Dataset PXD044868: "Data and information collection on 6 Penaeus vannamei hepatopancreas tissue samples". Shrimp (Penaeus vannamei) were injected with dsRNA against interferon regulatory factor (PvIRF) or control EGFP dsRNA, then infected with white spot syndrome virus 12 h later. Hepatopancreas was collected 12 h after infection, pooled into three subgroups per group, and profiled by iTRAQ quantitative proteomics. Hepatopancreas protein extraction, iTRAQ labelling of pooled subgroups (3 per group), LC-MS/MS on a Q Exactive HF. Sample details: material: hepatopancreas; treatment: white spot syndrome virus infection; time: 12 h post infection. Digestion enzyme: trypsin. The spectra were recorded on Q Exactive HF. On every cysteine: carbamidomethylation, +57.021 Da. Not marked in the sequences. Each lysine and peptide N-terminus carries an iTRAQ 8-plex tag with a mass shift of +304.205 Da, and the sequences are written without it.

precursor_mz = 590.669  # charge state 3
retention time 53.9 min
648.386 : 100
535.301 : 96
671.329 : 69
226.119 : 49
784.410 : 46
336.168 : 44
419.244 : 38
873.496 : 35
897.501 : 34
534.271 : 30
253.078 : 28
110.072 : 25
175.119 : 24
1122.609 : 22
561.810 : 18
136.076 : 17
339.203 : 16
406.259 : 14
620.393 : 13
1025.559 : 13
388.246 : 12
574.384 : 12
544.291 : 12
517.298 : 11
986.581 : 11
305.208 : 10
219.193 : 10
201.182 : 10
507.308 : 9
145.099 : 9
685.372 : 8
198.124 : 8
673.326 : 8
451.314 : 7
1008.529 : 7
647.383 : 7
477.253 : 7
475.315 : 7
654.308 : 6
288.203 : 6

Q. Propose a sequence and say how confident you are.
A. TELPQLIHDMIR
Confidence: very strong

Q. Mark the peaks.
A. {"y1": 175.119, "y2": 288.203, "y3": 419.244, "y4": 534.271, "y5": 671.329, "y5++": 336.168, "y6": 784.410, "y7": 897.501, "y8": 1025.559, "y9": 1122.609, "y9++": 561.810, "b1": 406.259, "b2": 535.301, "b3": 648.386, "b5": 873.496, "b6": 986.581, "y5-NH3": 654.308, "y8-NH3": 1008.529, "b2-H2O": 517.298, "a2": 507.308, "a3": 620.393, "internal-PQ-CO": 198.124, "internal-PQ": 226.119, "internal-LPQ": 339.203, "H immonium": 110.072}

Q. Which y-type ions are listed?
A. y1, y2, y3, y4, y5, y6, y7, y8 and y9.

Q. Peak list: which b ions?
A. b1, b2, b3, b5 and b6.

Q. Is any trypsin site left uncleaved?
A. Missed sites: 0.

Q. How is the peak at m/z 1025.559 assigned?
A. It is y8 at m/z 1025.559: the last 8 residues (QLIHDMIR), charge 1+.